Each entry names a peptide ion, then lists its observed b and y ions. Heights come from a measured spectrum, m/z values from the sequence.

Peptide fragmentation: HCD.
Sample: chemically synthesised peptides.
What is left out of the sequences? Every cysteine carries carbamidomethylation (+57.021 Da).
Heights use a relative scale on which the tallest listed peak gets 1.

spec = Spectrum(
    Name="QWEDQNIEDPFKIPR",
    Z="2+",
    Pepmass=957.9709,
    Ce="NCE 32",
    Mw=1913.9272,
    moz=np.array([175.12,272.17,315.15,385.26,444.19,513.35,559.21,614.84,660.42,678.87,757.47,800.90,872.50,1001.54,1114.63,1228.67,1356.73,1471.75,1600.80]),
    abundance=np.array([0.081,0.367,0.054,0.172,0.038,0.061,0.033,0.024,0.020,0.028,1.000,0.043,0.102,0.175,0.075,0.126,0.067,0.071,0.054]),
    annotation=["y1","y2","b2","y3","b3","y4","b4","y10^2","y5","y11^2","y6","y13^2","y7","y8","y9","y10","y11","y12","y13"]
)

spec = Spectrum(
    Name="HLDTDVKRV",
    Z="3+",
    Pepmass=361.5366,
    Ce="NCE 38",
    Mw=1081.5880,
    moz=np.array([118.09,201.64,251.15,251.18,274.19,308.69,359.22,366.18,402.28,467.22,483.26,501.35,582.25,616.38,717.43,832.45]),
    abundance=np.array([0.012,0.056,0.432,0.075,0.198,0.010,0.008,0.117,1.000,0.044,0.012,0.186,0.057,0.073,0.042,0.032]),
    annotation=["y1","y3^2","b2","y4^2","y2","y5^2","y6^2","b3","y3","b4","b8^2","y4","b5","y5","y6","y7"]
)

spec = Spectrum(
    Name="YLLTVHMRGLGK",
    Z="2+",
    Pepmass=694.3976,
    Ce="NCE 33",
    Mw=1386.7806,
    moz=np.array([147.11,204.13,277.15,374.24,390.24,399.72,449.26,491.29,499.78,530.34,536.29,556.32,590.35,592.83,612.87,621.34,661.38,727.41,798.44,858.45,897.51,998.56,1014.56,1071.58,1111.64,1184.66,1224.72,1241.68]),
    abundance=np.array([0.290,0.129,0.996,0.073,0.286,0.219,0.145,0.152,0.368,0.133,0.061,0.721,0.035,0.064,0.271,0.057,0.384,0.070,1.000,0.026,0.543,0.893,0.031,0.067,0.676,0.073,0.026,0.046]),
    annotation=["y1","y2","b2","y4","b3","y7^2","y8^2","b4","y9^2","y5","b9^2","y10^2","b5","b10^2","y11^2","b11^2","y6","b6","y7","b7","y8","y9","b8","b9","y10","b10","y11","b11"]
)